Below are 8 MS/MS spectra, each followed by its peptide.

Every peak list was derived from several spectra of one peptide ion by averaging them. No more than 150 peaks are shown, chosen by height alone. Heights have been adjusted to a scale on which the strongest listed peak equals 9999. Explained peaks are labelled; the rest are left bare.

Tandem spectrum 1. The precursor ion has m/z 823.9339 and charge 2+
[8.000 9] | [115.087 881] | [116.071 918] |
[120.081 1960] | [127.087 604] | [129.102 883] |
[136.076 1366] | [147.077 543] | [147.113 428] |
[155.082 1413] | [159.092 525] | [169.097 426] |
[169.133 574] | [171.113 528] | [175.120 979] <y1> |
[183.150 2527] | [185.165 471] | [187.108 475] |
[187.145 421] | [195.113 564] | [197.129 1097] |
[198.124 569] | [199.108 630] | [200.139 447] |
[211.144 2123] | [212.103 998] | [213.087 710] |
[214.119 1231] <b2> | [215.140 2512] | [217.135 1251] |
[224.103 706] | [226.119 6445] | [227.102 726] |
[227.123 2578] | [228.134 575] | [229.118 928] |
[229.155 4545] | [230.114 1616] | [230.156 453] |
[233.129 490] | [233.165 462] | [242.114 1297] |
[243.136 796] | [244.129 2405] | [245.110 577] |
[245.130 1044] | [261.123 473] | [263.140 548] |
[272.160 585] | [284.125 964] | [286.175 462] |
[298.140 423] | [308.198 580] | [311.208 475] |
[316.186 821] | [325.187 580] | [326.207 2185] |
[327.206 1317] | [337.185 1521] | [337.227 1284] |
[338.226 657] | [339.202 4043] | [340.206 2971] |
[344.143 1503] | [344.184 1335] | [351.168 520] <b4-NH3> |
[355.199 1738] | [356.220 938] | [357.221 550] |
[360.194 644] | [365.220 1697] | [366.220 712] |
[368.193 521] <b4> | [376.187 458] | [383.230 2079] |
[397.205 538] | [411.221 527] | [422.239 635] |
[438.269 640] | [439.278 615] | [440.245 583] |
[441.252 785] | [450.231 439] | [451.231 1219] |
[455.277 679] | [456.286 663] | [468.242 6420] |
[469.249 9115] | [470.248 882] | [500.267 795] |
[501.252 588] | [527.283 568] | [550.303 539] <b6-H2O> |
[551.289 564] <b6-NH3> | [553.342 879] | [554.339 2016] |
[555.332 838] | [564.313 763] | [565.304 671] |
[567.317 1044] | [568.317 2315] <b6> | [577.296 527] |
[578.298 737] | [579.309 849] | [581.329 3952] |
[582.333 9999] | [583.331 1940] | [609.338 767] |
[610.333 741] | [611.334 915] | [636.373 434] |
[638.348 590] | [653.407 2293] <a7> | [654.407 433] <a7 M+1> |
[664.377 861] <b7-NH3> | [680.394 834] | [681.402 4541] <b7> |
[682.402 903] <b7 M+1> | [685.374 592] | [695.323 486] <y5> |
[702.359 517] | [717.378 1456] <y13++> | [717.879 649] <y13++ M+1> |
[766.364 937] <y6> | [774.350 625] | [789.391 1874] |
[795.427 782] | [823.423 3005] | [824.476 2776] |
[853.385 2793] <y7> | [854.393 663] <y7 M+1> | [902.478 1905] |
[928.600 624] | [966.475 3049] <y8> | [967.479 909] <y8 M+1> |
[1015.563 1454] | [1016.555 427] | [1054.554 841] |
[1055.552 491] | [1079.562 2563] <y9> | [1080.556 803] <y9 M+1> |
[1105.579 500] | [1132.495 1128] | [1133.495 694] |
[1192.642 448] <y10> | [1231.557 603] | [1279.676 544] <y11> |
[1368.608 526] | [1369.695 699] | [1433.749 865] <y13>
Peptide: VNPGSIILSAEMML[Oxidation]R - 90%
Calculated mass: 1645.8531 Da; Bond coverage: 9 of 14

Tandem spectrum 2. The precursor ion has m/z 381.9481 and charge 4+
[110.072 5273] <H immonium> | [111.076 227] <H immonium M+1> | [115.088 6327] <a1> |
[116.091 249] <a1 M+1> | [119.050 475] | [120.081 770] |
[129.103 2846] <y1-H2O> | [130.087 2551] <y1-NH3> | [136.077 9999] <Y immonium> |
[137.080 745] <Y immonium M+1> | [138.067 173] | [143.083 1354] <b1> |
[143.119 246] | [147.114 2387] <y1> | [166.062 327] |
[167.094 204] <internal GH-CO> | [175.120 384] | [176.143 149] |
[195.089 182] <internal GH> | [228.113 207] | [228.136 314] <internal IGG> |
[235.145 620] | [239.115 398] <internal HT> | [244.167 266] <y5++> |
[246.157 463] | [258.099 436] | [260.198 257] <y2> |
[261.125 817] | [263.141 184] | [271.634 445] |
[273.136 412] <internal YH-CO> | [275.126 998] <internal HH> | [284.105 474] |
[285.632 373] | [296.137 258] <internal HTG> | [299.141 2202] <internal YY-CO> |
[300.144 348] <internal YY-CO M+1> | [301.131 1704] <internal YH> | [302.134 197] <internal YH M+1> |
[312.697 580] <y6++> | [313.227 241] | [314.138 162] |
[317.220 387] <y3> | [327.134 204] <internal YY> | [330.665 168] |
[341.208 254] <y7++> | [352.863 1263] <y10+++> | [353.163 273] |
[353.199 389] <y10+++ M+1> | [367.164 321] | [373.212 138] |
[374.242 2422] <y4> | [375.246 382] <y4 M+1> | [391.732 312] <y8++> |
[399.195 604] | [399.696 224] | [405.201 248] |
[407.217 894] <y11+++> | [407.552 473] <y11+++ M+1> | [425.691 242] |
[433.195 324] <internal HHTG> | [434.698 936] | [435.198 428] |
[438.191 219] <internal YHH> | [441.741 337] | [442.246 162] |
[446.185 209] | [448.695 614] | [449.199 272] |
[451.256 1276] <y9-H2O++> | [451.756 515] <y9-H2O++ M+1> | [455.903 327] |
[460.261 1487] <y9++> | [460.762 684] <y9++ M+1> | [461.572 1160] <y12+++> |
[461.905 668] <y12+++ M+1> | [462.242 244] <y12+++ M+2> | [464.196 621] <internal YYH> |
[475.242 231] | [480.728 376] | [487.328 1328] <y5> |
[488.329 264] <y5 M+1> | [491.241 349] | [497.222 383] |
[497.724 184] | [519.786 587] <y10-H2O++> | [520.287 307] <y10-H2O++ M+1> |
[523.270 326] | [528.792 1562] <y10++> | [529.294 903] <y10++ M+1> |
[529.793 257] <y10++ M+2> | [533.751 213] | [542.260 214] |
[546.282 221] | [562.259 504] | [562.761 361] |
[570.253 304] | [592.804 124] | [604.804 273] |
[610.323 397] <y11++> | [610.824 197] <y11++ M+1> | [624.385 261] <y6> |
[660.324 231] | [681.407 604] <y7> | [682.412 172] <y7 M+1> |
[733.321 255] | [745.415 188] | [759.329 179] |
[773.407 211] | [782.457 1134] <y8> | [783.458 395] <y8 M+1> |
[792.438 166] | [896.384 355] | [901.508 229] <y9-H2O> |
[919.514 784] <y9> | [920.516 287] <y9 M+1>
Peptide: [Carbamyl]-VYYHHTGHIGGIK - 99%
Calculated mass: 1523.7633 Da; Bond coverage: 12 of 12

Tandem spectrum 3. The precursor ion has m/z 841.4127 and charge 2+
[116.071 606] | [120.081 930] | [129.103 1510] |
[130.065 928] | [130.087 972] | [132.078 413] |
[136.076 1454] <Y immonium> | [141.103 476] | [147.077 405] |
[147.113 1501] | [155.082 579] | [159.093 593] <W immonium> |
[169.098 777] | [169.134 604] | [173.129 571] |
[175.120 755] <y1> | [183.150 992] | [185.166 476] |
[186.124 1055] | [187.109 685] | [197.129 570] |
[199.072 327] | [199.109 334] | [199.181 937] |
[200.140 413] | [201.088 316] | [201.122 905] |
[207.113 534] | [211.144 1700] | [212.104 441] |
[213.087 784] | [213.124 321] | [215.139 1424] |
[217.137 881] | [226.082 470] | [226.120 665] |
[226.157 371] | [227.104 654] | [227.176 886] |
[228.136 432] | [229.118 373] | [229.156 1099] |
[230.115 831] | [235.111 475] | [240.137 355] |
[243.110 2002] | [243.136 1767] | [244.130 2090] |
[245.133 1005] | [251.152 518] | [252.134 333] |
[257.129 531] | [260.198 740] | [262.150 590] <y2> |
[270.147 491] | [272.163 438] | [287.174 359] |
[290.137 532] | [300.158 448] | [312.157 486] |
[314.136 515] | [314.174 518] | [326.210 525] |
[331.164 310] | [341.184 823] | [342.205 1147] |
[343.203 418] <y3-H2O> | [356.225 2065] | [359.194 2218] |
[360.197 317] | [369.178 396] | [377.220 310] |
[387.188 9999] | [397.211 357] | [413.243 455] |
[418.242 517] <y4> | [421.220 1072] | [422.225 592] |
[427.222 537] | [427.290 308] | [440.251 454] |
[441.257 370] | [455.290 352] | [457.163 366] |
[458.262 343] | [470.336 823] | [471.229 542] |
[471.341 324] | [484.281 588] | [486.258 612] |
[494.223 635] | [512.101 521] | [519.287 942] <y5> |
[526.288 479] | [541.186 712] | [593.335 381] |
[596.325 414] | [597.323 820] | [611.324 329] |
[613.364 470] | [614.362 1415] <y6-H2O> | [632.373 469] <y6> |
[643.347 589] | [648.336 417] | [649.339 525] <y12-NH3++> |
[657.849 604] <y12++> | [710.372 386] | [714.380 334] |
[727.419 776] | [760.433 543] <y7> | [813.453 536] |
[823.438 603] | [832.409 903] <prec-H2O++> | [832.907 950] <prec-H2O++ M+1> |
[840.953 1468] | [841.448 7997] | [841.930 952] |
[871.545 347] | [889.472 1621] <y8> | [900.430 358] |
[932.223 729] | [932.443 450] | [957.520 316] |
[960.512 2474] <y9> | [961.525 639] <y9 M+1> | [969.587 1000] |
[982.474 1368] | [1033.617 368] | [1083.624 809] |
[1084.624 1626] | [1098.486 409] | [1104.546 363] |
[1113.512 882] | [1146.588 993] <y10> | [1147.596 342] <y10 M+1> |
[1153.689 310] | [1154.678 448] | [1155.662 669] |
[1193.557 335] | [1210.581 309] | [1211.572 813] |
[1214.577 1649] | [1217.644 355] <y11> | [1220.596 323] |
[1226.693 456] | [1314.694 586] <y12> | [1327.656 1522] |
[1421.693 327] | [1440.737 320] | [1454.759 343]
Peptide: AY[Dioxidation]TPAWAEQITGVSR - 99%
Calculated mass: 1680.8107 Da; Bond coverage: 11 of 14

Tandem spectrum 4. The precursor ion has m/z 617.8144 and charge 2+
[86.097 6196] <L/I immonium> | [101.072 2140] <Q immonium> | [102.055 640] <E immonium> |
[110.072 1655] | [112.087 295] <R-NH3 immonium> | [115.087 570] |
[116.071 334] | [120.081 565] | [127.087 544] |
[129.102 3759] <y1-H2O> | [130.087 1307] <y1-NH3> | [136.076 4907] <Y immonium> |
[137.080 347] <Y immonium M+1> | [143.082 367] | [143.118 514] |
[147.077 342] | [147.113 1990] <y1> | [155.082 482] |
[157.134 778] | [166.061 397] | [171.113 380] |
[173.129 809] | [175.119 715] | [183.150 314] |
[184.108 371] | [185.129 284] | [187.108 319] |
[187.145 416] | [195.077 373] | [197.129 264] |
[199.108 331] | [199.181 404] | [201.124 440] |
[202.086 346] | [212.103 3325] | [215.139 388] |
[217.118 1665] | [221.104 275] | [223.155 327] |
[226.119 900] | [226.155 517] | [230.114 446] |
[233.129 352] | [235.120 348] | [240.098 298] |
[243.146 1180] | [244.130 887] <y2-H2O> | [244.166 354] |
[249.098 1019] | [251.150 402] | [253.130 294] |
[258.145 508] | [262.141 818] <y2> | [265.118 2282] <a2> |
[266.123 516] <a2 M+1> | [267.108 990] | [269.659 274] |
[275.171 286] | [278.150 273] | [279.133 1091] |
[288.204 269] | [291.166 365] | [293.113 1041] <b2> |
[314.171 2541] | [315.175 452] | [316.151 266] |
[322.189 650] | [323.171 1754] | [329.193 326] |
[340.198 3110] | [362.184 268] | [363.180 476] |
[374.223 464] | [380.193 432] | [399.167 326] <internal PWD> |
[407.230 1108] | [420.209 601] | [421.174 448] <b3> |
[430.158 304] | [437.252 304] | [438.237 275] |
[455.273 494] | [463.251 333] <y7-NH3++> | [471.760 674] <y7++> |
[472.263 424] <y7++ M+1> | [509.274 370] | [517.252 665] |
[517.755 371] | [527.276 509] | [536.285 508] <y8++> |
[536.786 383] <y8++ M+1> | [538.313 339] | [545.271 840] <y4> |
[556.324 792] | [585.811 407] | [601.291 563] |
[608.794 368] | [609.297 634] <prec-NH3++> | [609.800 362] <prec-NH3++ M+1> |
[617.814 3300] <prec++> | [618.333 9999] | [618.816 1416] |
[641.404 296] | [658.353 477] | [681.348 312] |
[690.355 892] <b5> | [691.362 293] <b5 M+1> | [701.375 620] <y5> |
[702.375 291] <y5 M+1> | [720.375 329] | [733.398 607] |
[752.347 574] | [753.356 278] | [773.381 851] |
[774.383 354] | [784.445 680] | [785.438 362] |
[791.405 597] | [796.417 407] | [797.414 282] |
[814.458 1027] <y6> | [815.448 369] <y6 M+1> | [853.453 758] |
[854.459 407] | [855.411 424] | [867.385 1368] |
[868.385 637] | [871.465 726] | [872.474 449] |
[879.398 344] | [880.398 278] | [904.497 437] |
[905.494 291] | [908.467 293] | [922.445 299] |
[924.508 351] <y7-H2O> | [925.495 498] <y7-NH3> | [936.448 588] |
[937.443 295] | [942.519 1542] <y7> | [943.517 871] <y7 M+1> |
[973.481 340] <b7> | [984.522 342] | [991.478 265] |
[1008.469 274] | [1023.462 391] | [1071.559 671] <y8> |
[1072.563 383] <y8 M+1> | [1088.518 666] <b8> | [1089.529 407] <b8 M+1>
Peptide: YEQLRPWDK - 99%
Calculated mass: 1233.6142 Da; Bond coverage: 7 of 8

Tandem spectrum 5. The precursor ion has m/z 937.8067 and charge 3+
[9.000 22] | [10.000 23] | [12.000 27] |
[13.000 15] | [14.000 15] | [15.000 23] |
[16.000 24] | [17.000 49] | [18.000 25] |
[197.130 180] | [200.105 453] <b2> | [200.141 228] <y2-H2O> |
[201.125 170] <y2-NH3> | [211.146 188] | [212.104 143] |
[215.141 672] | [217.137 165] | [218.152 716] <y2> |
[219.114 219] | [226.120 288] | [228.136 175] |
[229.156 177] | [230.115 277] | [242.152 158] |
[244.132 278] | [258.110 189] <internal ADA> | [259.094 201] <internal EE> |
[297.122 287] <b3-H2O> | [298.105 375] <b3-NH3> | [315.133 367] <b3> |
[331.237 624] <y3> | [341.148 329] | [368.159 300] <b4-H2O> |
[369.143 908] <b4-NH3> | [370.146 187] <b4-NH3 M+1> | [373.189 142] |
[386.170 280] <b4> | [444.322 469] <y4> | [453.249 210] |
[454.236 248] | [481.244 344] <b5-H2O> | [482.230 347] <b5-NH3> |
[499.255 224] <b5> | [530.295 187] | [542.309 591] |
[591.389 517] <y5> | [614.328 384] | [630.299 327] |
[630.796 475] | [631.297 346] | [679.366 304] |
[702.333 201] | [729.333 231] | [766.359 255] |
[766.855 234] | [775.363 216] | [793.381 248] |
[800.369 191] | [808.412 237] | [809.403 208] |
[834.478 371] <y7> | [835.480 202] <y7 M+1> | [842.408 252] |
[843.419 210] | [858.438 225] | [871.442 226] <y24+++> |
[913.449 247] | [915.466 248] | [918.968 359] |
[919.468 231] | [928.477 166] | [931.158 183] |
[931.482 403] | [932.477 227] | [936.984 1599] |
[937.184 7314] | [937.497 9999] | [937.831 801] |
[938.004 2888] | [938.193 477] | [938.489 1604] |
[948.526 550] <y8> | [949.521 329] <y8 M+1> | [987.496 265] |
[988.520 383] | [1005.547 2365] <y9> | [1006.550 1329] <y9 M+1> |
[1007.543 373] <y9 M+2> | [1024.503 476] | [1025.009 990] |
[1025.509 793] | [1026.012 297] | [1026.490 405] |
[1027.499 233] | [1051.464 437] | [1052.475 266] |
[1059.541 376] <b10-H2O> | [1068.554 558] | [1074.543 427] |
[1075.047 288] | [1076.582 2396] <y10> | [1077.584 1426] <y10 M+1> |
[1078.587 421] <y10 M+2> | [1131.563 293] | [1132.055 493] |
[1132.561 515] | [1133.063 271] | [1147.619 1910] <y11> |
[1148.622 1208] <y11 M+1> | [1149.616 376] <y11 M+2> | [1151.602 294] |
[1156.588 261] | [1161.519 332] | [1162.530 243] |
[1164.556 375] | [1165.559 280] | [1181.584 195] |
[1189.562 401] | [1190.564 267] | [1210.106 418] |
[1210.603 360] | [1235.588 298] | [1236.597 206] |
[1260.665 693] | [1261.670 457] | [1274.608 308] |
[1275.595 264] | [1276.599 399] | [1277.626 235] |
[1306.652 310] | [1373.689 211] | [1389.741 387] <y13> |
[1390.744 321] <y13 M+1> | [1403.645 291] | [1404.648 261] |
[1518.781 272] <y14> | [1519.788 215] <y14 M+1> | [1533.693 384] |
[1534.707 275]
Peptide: QADALCAYLKCLEELAAGNNEFLLAK - 99%
Calculated mass: 2810.3983 Da; Bond coverage: 15 of 25

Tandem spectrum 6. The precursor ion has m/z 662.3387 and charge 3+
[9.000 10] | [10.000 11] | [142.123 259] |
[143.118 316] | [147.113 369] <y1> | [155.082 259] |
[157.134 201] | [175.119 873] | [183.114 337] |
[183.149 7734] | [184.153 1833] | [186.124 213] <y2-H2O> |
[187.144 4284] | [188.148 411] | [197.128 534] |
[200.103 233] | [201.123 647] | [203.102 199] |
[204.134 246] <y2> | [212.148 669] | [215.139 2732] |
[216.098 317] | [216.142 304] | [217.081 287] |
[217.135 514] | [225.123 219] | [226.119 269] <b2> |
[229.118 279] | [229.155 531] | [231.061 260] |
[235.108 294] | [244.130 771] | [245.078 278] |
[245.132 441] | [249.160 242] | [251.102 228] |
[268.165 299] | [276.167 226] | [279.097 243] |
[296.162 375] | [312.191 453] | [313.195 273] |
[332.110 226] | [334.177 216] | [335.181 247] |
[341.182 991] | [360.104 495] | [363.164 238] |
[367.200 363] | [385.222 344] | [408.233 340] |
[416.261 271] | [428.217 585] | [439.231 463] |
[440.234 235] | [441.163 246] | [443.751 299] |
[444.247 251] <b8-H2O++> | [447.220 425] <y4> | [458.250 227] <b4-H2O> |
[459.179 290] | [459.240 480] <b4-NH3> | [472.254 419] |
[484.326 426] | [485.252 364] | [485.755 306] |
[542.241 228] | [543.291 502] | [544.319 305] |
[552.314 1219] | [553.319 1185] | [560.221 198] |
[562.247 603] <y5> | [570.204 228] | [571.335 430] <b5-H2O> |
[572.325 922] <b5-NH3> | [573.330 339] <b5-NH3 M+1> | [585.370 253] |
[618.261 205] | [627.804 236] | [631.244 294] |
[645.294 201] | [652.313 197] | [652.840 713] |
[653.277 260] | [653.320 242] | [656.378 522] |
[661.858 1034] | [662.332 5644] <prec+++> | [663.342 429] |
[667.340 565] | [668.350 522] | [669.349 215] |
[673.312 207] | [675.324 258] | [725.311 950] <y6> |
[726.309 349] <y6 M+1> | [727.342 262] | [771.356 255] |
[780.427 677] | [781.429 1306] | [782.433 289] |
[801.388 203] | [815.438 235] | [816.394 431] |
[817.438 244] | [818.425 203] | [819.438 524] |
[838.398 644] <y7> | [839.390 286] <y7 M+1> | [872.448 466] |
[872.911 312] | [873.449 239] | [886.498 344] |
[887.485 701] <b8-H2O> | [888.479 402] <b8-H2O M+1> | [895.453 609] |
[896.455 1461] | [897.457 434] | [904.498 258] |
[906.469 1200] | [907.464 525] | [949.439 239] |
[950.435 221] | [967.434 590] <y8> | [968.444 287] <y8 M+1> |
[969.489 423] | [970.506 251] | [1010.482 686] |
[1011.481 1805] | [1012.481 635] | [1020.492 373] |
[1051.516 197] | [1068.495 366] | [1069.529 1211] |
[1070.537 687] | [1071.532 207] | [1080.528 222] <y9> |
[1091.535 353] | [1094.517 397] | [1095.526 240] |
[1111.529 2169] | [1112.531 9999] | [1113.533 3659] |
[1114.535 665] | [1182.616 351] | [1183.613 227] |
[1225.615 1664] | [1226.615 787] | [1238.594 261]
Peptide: QPLHIPF[Deamidated]AIELYDNEGK - 90%
Calculated mass: 1983.9942 Da; Bond coverage: 9 of 16

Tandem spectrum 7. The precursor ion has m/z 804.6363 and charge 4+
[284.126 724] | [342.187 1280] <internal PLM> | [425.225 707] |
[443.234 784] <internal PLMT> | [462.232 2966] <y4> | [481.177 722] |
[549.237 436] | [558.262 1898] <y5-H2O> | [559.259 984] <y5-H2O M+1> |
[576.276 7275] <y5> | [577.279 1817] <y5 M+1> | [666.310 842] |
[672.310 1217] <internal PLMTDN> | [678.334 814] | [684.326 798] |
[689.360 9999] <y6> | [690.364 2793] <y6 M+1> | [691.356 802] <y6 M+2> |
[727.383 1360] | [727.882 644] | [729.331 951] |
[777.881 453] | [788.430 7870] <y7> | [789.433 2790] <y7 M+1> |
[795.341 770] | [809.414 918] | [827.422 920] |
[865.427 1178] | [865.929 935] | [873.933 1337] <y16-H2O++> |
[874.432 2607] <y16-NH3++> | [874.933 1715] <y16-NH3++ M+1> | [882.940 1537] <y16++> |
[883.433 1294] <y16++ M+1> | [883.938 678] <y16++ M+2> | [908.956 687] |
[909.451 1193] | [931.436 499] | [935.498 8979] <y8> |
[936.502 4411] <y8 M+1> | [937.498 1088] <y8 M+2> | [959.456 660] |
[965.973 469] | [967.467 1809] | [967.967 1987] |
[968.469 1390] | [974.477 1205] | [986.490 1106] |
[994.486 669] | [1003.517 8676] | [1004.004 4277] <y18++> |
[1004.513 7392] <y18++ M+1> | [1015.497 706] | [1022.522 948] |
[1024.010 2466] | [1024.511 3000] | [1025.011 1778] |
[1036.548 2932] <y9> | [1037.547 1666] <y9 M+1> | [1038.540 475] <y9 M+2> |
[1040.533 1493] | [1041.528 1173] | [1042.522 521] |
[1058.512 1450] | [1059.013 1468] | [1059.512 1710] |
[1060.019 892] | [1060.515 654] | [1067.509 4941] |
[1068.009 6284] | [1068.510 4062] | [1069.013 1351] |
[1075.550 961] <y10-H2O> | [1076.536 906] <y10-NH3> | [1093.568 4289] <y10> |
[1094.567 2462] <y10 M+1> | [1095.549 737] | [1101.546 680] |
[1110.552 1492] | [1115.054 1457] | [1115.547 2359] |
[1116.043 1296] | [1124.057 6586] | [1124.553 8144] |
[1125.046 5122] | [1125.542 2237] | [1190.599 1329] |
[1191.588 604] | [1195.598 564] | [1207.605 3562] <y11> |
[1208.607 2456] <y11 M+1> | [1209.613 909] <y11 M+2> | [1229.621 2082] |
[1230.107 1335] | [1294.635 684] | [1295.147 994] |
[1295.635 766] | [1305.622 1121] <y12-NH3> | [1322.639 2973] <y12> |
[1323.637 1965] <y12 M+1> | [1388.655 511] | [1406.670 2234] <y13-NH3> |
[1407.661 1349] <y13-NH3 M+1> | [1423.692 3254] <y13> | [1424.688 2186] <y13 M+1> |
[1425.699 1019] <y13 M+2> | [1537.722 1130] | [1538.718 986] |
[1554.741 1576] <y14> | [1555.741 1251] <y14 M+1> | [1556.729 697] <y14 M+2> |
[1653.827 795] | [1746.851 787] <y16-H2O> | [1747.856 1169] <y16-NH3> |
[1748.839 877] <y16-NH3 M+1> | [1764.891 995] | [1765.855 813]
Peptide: DIKEQEVYM[Oxidation]GEIPLMTDNGTFVINGTER - 90%
Calculated mass: 3214.5162 Da; Bond coverage: 13 of 27

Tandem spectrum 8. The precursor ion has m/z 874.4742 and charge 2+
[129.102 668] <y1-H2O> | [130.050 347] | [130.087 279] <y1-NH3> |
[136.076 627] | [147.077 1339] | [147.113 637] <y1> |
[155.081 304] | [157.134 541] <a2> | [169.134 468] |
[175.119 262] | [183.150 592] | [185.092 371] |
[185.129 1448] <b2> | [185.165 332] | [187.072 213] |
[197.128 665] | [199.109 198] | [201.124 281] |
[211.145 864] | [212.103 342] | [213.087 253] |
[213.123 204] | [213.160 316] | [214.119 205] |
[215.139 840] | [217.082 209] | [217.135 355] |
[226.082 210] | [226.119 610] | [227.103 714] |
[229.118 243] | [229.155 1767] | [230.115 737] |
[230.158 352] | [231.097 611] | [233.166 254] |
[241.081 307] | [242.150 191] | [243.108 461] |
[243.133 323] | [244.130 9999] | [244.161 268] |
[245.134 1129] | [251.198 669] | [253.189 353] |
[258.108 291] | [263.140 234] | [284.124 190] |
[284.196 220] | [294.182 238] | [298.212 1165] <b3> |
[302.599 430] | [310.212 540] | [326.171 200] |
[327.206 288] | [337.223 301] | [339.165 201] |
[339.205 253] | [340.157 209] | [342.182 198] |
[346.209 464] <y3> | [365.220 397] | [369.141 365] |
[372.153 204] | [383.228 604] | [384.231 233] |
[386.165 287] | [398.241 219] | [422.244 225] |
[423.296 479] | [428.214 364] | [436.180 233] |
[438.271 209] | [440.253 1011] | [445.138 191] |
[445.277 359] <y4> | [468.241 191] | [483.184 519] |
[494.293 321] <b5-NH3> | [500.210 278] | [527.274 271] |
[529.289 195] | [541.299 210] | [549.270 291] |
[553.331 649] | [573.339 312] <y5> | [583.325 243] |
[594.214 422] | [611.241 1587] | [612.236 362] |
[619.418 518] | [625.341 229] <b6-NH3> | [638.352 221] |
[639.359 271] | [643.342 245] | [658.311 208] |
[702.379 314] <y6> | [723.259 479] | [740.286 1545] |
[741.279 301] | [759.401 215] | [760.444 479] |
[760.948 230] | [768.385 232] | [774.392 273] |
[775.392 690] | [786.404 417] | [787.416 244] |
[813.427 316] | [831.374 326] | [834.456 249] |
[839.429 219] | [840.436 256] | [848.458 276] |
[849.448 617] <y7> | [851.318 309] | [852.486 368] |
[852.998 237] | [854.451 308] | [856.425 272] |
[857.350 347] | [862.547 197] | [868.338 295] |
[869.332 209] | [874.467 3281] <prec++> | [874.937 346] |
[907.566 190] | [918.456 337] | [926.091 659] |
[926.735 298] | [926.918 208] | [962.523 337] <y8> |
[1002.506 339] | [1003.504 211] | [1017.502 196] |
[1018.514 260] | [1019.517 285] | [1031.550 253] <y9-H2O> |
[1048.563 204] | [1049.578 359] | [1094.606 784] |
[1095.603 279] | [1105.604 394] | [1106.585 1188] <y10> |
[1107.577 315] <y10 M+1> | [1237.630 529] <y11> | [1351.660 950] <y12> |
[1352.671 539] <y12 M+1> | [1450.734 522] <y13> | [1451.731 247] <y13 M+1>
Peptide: IAIVNMGSLFQ[Deamidated]QVAQK - 90% or IAIVNMGSLFQQ[Deamidated]VAQK - 10%
These differ only in where the modification sits.
Calculated mass: 1746.9338 Da; Bond coverage: 12 of 15

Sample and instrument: Sample species: Escherichia coli. Note that fragmentation was by HCD.